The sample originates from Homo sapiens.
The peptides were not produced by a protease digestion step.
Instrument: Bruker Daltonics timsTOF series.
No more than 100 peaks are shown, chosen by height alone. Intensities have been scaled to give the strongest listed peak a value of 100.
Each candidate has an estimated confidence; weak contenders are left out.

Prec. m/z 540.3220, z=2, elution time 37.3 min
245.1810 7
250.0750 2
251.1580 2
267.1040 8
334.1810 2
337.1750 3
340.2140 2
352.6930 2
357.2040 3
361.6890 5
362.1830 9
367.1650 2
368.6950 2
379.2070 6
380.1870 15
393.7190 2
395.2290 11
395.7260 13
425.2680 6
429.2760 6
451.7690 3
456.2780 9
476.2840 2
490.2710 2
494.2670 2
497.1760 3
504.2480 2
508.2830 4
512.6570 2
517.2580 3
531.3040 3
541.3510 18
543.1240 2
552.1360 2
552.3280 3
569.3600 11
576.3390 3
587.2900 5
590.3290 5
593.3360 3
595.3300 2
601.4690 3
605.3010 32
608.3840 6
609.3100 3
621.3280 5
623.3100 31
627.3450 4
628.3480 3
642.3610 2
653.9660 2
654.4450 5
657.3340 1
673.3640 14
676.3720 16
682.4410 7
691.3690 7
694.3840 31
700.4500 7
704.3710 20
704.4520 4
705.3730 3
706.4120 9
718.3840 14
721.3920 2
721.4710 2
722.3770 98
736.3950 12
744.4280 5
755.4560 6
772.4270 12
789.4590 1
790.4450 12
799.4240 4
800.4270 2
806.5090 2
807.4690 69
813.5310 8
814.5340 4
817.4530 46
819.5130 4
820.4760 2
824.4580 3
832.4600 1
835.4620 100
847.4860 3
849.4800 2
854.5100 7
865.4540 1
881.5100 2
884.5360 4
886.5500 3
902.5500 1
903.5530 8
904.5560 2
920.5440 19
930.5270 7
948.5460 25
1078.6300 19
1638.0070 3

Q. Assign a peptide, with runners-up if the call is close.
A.
- EHLKDVILL: firm

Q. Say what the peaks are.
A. 835.4620: b7, 722.3770: b6, 807.4690: a7, 817.4530: b7-H2O, 605.3010: b5-H2O, 694.3840: a6, 623.3100: b5, 948.5460: b8, 704.3710: b6-H2O, 920.5440: a8, 380.1870: b3, 362.1830: b3-H2O, 456.2780: internal LKDV, 267.1040: b2, 813.5310: y7, 682.4410: y6-H2O, 245.1810: y2, 930.5270: b8-H2O, 700.4500: y6, 361.6890: b6^2+, 814.5340: y7 M+1, 508.2830: b4, 705.3730: b6-H2O M+1, 357.2040: internal LKD, 531.3040: p-H2O^2+, 494.2670: internal HLKD, 490.2710: b4-H2O, 352.6930: b6-H2O^2+

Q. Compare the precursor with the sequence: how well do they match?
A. The error is -8.5 ppm relative to the theoretical m/z of 540.3266.